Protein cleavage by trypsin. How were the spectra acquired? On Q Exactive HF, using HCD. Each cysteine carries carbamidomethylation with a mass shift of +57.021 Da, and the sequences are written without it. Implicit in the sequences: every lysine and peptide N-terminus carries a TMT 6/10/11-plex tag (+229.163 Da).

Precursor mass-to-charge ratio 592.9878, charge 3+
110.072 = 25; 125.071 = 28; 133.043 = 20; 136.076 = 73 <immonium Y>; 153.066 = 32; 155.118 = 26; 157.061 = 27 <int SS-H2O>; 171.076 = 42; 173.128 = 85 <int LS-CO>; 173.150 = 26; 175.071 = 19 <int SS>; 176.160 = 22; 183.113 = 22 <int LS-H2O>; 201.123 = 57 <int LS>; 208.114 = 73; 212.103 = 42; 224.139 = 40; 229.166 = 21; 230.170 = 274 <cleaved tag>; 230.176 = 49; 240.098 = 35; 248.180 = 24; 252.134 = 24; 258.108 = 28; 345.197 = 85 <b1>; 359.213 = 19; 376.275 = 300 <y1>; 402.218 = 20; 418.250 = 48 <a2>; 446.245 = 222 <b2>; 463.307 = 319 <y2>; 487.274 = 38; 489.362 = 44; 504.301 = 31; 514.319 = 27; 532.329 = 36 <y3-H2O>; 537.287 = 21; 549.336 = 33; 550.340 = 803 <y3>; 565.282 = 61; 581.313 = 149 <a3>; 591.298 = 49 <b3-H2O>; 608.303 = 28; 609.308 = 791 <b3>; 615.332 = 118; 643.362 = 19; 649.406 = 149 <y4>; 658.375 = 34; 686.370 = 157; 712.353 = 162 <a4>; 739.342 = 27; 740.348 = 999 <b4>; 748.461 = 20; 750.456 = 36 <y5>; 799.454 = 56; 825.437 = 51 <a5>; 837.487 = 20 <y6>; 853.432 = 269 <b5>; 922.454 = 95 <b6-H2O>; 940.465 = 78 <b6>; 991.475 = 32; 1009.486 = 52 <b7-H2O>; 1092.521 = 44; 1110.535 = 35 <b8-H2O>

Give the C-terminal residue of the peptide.
That is lysine (K).

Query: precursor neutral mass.
1775.942 Da, obtained as 3 × (m/z − 1.00728).

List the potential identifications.
  DTYMLSSTVSSK | 99%

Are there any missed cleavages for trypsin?
No, none.